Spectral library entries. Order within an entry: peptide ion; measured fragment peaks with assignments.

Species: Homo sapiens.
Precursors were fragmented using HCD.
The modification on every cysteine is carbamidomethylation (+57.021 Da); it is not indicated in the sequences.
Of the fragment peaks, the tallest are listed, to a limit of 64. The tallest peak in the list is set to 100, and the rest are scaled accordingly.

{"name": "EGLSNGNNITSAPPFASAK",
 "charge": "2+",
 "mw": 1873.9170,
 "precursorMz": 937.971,
 "Mz": [129.10,147.11,186.09,187.07,217.13,218.15,282.14,305.18,342.18,345.18,369.17,376.22,413.22,456.21,500.25,513.23,523.28,540.24,541.23,571.29,583.25,589.30,596.30,600.27,620.34,672.33,683.33,699.37,717.39,751.30,752.29,768.33,769.31,786.34,788.43,864.38,865.37,875.46,881.41,899.42,907.95,910.47,928.94,958.49,965.43,976.51,1011.51,1044.52,1070.47,1089.60,1090.59,1140.53,1141.56,1142.54,1158.54,1186.61,1203.64,1204.62,1225.60,1317.67,1354.64,1374.71,1416.85,1501.72],
 "h": [7,4,2,2,3,2,2,10,2,2,4,8,5,2,5,2,3,3,4,4,3,6,2,2,10,2,6,5,100,5,4,5,5,2,16,4,3,23,8,4,2,2,2,2,3,50,6,2,2,12,4,2,3,2,3,2,8,2,4,4,3,6,2,2],
 "ion": ["y1-H2O","y1","","b2","","y2","b3-H2O","y3","int. NNI","","b4-H2O","y4","int. APPF","","int. PPFAS","","y5","b6-H2O","b6-NH3","int. PPFASA","","","","","y6","","","y7-H2O","y7","","","b8-H2O","b8-NH3","b8","y8","","","y9","b9-H2O","b9","","","","y10-H2O","","y10","","","b11-NH3","y11","","b12-H2O","","","b12","y12-NH3","y12","","","y13","","y14","",""]}
Confidence: 90%

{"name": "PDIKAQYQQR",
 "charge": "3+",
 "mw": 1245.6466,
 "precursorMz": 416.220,
 "Mz": [110.07,116.07,129.10,130.09,136.08,147.11,155.12,175.12,183.11,185.09,187.09,195.11,199.07,201.12,213.09,242.19,269.71,286.15,302.69,303.18,326.17,331.17,335.18,343.19,344.98,345.97,369.51,393.19,394.71,400.22,402.23,406.84,409.22,410.55,414.21,431.23,435.67,444.22,452.73,453.75,461.25,496.25,501.76,502.28,510.75,517.79,518.28,542.26,542.75,565.30,566.79,567.30,575.30,577.27,594.30,595.29,688.40,705.32,706.92,722.36,723.35,776.37,793.39,921.49],
 "h": [3,3,88,3,18,5,5,20,3,16,3,4,3,21,21,5,3,3,3,19,5,3,6,5,4,5,7,18,12,6,13,3,3,7,7,22,3,4,7,11,75,7,4,22,4,41,7,4,3,5,5,3,56,5,50,4,4,6,5,30,5,7,100,23],
 "ion": ["","","","","Imm-Y","","","y1","","a2","","","","","b2","int. IK","","y2-NH3","","y2","b3","","","","","","","","","","","","","prec-NH3(3+)","y3-NH3","y3","","","y7-NH3(2+)","","y7(2+)","","","","","y8(2+)","","","","","y9-NH3(2+)","","y9(2+)","y4-NH3","y4","","","y5-NH3","","y5","","y6-NH3","y6","y7"]}
Confidence: 99%

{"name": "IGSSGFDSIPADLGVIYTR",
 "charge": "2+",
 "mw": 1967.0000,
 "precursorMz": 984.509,
 "Mz": [120.08,133.06,136.08,159.09,167.08,171.11,175.12,183.15,185.09,201.12,204.10,211.14,213.09,226.12,256.13,284.12,291.13,298.17,371.16,388.18,436.18,439.23,494.19,551.22,552.31,589.28,664.29,708.40,716.30,726.30,733.31,734.30,751.33,811.38,818.39,821.49,827.38,836.40,846.39,860.41,864.40,931.45,936.52,1007.55,1042.45,1078.51,1087.55,1104.60,1113.46,1160.55,1177.57,1217.69,1238.57,1266.56,1298.67,1304.73,1305.70,1356.56,1419.76,1420.73,1443.61,1445.67,1566.80,1623.81],
 "h": [12,6,4,7,2,2,2,7,2,1,2,2,2,1,2,2,1,2,5,19,2,5,2,2,2,1,2,2,2,4,7,1,4,1,2,8,6,4,6,2,5,7,2,2,1,8,2,100,2,1,6,8,2,8,1,8,2,2,7,2,1,2,4,2],
 "ion": ["Imm-F","","Imm-Y","","","b2","y1","int. IP-CO","","int. SI","","int. IP","","","","int. PAD","","int. SIP","","","","y3","","","y4","","b7","y6","","","b8-H2O","","b8","","","y7","","","b9-H2O","","b9","","y8","y9","","","","y10","","","","y11","","","","y12","","","y13","","","","y14","y15"]}
Confidence: 99%